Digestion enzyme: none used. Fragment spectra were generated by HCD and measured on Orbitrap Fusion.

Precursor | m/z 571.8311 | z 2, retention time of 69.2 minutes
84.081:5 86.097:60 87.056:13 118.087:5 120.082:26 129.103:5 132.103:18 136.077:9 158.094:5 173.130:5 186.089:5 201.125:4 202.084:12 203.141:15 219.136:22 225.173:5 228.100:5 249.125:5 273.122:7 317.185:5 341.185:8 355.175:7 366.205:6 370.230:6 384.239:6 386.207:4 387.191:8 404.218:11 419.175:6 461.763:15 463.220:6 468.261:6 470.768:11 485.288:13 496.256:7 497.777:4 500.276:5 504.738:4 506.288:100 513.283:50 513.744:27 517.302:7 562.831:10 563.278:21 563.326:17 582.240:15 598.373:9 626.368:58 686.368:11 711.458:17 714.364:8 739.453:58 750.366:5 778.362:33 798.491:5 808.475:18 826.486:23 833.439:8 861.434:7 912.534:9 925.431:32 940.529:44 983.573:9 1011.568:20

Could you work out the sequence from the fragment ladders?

With a charge of 2+, the precursor at m/z 571.8311 amounts to 1141.648 Da as a neutral molecule.

In the y series, reading runs from the C-terminus and begins at water plus a proton (19.018):
y1 132.103: +113.085 = L/I
y2 203.141: +71.038 = A
y3 317.185: +114.044 = N
y4 404.218: +87.033 = S
y5 517.302: +113.084 = L/I
Step from the last y ion to MH+: 625.35 = a gap (residues unknown)

For the b series, read from the N-terminus and start from a proton (1.007):
b ion 384.239: +383.232 = a gap (residues unknown)
b ion 513.283: +129.044 = E
b ion 626.368: +113.085 = L/I
b ion 739.453: +113.085 = L/I
b ion 826.486: +87.033 = S
b ion 940.529: +114.043 = N
b ion 1011.568: +71.039 = A
Beyond the last b ion, up to the whole peptide (MH+, less water): 113.08 = L/I

Reading, N- to C-terminus: [383.232]ELLSNAL (unresolved stretches are given as masses). Leu and Ile weigh the same, so both are written L.

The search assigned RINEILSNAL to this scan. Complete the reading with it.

383.232 Da is RIN, whose residues add up to 383.228.
Whole peptide: calculated 1141.646 Da, measured 1141.648.

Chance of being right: 99%
Fragment matches:
86.097  immonium L/I
87.056  immonium N
132.103  y1
158.094  NA-CO internal
173.130  LS-CO internal
186.089  NA internal
201.125  LS internal
202.084  SN internal
203.141  y2
273.122  SNA internal
317.185  y3
370.230  b6 2+
384.239  b3
386.207  y4-H2O
387.191  y4-NH3
404.218  y4
461.763  b8-H2O 2+
470.768  b8 2+
485.288  a4
496.256  b4-NH3
497.777  b9-NH3 2+
500.276  y5-NH3
506.288  b9 2+
513.283  b4
517.302  y5
562.831  p-H2O 2+
563.326  p-NH3 2+
598.373  a5
626.368  b5
711.458  a6
739.453  b6
798.491  a7
808.475  b7-H2O
826.486  b7
912.534  a8
940.529  b8
983.573  a9
1011.568  b9
Further peaks fit a co-eluting peptide: RM[+15.9949]DYPVFTV (2+, m/z 572.28): y1 118.087, y2 219.136, y3 366.205, b3 419.175, b4 582.240, b6 778.362, b7 925.431